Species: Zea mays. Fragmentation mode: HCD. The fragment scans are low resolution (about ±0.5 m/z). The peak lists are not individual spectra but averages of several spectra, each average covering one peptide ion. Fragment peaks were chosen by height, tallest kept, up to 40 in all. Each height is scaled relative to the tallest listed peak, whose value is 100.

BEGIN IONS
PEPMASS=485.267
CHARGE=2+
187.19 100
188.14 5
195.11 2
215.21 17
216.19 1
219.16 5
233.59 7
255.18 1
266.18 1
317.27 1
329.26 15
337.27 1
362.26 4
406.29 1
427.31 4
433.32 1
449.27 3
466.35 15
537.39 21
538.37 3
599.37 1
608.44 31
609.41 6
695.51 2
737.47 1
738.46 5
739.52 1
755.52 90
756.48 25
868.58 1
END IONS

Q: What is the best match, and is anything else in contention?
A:
1. TIFAAHGPR - near certain

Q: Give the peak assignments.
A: 329.26 y_3; 466.35 y_4; 233.59 y_4²⁺; 537.39 y_5; 608.44 y_6; 755.52 y_7; 215.21 b_2; 362.26 b_3; 433.32 b_4; 449.27 y_4-NH3; 738.46 y_7-NH3; 187.19 a_2; 538.37 y_5 isotope; 609.41 y_6 isotope; 739.52 y_7-NH3 isotope; 756.48 y_7 isotope

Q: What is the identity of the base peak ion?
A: At m/z 187.19 the ion is a_2, which denotes the first 2 residues (TI), charge 1+, minus CO.